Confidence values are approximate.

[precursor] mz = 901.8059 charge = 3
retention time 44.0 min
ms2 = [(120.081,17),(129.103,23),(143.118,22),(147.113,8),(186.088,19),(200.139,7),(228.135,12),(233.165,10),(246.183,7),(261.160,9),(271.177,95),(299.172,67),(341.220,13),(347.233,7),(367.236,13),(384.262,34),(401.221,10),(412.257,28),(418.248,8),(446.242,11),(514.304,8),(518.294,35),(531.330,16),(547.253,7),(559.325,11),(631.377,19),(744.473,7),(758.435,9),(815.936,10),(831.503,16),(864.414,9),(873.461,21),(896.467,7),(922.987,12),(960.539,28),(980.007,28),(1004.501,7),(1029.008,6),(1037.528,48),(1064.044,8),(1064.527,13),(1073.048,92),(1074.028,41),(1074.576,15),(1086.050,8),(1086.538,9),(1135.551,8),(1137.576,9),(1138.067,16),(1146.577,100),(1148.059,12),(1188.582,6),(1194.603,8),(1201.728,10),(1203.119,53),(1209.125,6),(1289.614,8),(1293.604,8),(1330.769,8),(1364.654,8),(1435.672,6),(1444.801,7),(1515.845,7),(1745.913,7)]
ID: AGGILFADNVDDANEKIESLIGNTVK (99%)
PTMs: none
Chemical formula: C117H191N31O42
Share of listed intensity explained: 80%
Bonds covered: 21 of 25
Protein match: Succinate-CoA ligase (ADP-forming), beta chain (sucC, Q6LY86)
Location: 50-75
Species: Methanococcus maripaludis
Observed mass: 2702.396 Da
Stretches of unproven order: A1-G3, K16-I17, G22-N23
Annotated peaks: y1+ 147.11 | y2+ 246.18 | y3+ 347.23 | y5+ 518.29 | y6+ 631.38 | y7+ 744.47 | y8+ 831.50 | y9+ 960.54 | y11+ 1201.73 | y12+ 1330.77 | y13+ 1444.80 | y14+ 1515.85 | y14++ 758.44 | y15++ 815.94 | y16+ 1745.91 | y16++ 873.46 | y17++ 922.99 | y18++ 980.01 | y19++ 1037.53 | y20++ 1073.05 | y21++ 1146.58 | y22++ 1203.12 | b3+ 186.09 | b4+ 299.17 | b5+ 412.26 | b6+ 559.33 | y1-H2O+ 129.10 | y19-NH3++ 1029.01 | y20-H2O++ 1064.04 | y20-NH3++ 1064.53 | y21-H2O++ 1137.58 | y21-NH3++ 1138.07 | y22-NH3++ 1194.60 | a4+ 271.18 | a5+ 384.26 | a6+ 531.33 | int. GGI 228.14 | int. LF-CO 233.17 | int. LF 261.16 | int. GGIL 341.22 | Imm-F 120.08

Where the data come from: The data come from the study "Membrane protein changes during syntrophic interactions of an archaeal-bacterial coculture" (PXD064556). The study's record names Nitratidesulfovibrio vulgaris str. Hildenborough and Methanococcus maripaludis S2. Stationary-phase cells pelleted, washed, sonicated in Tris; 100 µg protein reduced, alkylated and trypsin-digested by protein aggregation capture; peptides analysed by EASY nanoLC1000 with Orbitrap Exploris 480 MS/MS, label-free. Sample details: treatment: monoculture; material: whole cells; medium: CCMA medium, anaerobic, 37 °C; time: stationary phase. The digestion used trypsin. Tandem mass spectra were obtained on Orbitrap Exploris 480 by means of HCD fragmentation.